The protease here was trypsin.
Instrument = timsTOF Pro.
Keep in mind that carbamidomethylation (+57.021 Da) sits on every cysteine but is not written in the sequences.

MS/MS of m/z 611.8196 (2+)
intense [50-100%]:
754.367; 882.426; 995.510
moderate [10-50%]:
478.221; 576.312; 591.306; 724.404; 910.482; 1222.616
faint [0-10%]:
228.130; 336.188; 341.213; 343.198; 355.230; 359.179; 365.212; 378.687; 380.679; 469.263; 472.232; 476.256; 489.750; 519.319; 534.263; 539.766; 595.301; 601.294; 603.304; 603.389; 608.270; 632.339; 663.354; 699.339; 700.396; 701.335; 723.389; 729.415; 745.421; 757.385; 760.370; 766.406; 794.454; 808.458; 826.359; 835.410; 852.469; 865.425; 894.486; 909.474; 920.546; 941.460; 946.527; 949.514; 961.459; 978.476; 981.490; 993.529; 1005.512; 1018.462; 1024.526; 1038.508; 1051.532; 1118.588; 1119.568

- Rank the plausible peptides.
  NILQYLESSR
ID confidence: almost certain

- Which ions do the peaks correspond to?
  m/z 478.22: y4
m/z 591.31: y5
m/z 754.37: y6
m/z 882.43: y7
m/z 995.51: y8
m/z 228.13: b2
m/z 341.21: b3
m/z 632.34: b5
m/z 745.42: b6
m/z 978.48: y8-NH3
m/z 489.75: y8-NH3^2+
m/z 603.30: prec-NH3^2+
m/z 355.23: int ILQ